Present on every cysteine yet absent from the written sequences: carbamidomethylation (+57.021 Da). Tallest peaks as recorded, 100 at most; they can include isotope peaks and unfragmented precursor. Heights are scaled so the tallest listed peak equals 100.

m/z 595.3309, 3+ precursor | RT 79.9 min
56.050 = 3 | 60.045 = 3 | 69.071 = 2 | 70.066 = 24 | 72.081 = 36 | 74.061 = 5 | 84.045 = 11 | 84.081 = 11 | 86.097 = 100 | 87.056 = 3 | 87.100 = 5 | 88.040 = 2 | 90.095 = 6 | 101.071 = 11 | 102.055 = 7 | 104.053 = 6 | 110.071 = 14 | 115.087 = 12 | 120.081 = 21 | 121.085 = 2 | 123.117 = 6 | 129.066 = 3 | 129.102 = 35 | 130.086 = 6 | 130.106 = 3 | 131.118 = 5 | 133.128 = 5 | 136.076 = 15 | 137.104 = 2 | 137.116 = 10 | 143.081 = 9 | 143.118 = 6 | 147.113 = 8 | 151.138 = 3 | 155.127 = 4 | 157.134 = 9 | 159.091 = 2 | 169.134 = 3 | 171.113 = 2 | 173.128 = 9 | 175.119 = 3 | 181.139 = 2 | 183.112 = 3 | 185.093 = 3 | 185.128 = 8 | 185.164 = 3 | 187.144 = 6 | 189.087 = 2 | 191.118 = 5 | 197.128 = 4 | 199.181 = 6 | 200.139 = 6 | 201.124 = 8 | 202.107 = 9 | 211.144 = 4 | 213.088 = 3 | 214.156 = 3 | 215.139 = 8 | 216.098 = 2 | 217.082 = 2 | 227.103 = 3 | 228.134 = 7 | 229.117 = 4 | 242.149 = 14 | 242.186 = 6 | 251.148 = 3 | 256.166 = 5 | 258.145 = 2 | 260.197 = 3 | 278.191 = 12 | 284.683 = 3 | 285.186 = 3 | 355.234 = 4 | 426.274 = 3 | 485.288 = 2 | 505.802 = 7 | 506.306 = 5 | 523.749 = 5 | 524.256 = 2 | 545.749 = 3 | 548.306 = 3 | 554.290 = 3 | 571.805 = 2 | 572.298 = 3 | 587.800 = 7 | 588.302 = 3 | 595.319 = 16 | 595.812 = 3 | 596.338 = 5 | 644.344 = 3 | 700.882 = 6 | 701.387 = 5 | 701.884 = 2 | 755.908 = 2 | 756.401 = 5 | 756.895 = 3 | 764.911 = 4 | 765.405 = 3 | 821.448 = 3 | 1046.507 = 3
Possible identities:
- AALQILKPEEHMYLK | 99%
Formula: C82H134N20O22S | Calculated mass: 1782.9702 Da | Protein's organism: Homo sapiens | Measured neutral mass: 1782.971 Da | Order not shown by the fragments: P8-H11, M12-Y13
Annotation:
- 70.066: imm. P
- 74.061: y1 2+
- 84.045: imm. E-H2O
- 84.081: imm. K-NH3
- 86.097: imm. L/I
- 87.100: imm. L/I isotope
- 101.071: imm. Q
- 102.055: imm. E
- 104.053: imm. M
- 110.071: imm. H
- 115.087: a2
- 129.102: y1-H2O
- 130.086: y1-NH3
- 130.106: y1-H2O isotope
- 136.076: imm. Y
- 143.081: b2
- 147.113: y1
- 242.186: y2-H2O
- 256.166: b3
- 260.197: y2
- 355.234: internal LQI
- 426.274: internal ALQI
- 523.749: y8 2+
- 524.256: y8 2+ isotope
- 554.290: y4
- 587.800: y9 2+
- 588.302: y9 2+ isotope
- 644.344: y10 2+
- 700.882: y11 2+
- 701.387: y11 2+ isotope
- 701.884: y11 2+ 2nd isotope
- 755.908: y12-H2O 2+
- 756.401: y12-NH3 2+
- 764.911: y12 2+
- 765.405: y12 2+ isotope
- 821.448: y13 2+
- 1046.507: y8

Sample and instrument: The sample derives from Homo sapiens. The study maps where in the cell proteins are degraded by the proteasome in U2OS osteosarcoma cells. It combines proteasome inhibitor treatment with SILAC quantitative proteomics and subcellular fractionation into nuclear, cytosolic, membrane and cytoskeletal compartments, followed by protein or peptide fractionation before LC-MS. Sample conditions: strain: U2OS; material: cells; extract: nuclear fraction; method: SILAC labelling, Q Exactive. Cleavage enzyme: trypsin. These are HCD spectra.